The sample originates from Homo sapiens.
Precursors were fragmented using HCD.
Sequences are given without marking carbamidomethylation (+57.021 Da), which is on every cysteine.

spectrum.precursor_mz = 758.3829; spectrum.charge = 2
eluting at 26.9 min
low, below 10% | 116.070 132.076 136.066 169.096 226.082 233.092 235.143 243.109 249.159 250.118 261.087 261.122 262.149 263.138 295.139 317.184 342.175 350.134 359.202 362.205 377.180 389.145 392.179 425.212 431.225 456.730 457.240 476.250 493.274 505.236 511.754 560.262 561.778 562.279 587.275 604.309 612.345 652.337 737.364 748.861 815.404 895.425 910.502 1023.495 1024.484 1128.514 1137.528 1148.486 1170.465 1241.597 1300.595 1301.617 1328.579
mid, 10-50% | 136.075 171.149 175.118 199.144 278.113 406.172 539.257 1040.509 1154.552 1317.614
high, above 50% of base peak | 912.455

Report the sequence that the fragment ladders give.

Precursor at m/z 758.3829 and 2+, hence neutral mass 1514.751 Da.

Starting from water plus a proton (19.018), the y series reads from the C-terminus:
y1 175.118: +156.100 = R
y2 262.149: +87.031 = S
y3 425.212: +163.063 = Y
y4 539.257: +114.045 = N
y5 652.337: +113.080 = L/I
y6 815.404: +163.067 = Y
y7 912.455: +97.051 = P
y8 1040.509: +128.054 = Q
y9 1154.552: +114.043 = N
y10 1317.614: +163.062 = Y
Difference between MH+ and the last y ion: 198.14 = tentatively V + V

b ladder (N-terminus first), start = proton (1.007):
b2 199.144: +198.137 = tentatively V + V
b3 362.205: +163.061 = Y
b4 476.250: +114.045 = N
b5 604.309: +128.059 = Q

These singly charged ions give only part of the sequence: [198.137 Da]YNQPYLNYSR. Read L as L or I.

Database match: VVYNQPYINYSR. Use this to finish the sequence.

Gap 198.137 -> VV (198.137)
Whole peptide: calculated 1514.752 Da, measured 1514.751.

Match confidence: secure, 99%
Peak annotations: immonium Y 136.075, a2 171.149, y1 175.118, b2 199.144, internal VY-28 235.143, internal NQ 243.109, internal YN-28 250.118, internal PY 261.122, y2 262.149, internal VY 263.138, internal YN 278.113, b3 362.205, internal VYN 377.180, internal YNQ 406.172, y3 425.212, y7^2 456.730, b4 476.250, internal VYNQ 505.236, y8-18^2 511.754, y4 539.257, b5-17 587.275, b5 604.309, y5 652.337, y6 815.404, y7-17 895.425, y7 912.455, y8-17 1023.495, y8 1040.509, y9-17 1137.528, y9 1154.552, y10-17 1300.595, y10 1317.614